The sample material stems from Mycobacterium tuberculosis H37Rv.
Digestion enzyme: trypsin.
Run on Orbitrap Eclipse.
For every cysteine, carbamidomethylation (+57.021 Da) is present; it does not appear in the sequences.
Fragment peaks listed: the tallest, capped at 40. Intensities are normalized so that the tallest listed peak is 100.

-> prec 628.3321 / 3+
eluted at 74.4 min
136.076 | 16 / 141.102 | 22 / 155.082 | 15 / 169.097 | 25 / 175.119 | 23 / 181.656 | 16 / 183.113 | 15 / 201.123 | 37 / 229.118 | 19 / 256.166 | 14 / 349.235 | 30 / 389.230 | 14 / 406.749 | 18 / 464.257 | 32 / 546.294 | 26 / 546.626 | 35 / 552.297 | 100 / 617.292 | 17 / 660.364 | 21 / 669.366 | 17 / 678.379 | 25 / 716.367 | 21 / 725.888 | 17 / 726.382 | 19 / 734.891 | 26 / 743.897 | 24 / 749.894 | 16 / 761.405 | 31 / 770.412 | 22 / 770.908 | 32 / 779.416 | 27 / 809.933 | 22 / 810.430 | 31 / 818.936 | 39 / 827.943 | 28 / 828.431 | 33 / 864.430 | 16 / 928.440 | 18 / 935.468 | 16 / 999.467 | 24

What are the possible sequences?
{"LDPAMTVLDDDRRPLR": 0.99}

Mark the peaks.
| m/z | ion |
|---|---|
| 175.119 | y1 |
| 201.123 | a2 |
| 229.118 | b2 |
| 349.235 | y5^2 |
| 406.749 | y6^2 |
| 464.257 | y7^2 |
| 552.297 | y14^3 |
| 669.366 | y11-H2O^2 |
| 678.379 | y11^2 |
| 734.891 | y12-H2O^2 |
| 743.897 | y12^2 |
| 770.412 | y13-H2O^2 |
| 770.908 | y13-NH3^2 |
| 779.416 | y13^2 |
| 818.936 | y14-H2O^2 |
| 827.943 | y14^2 |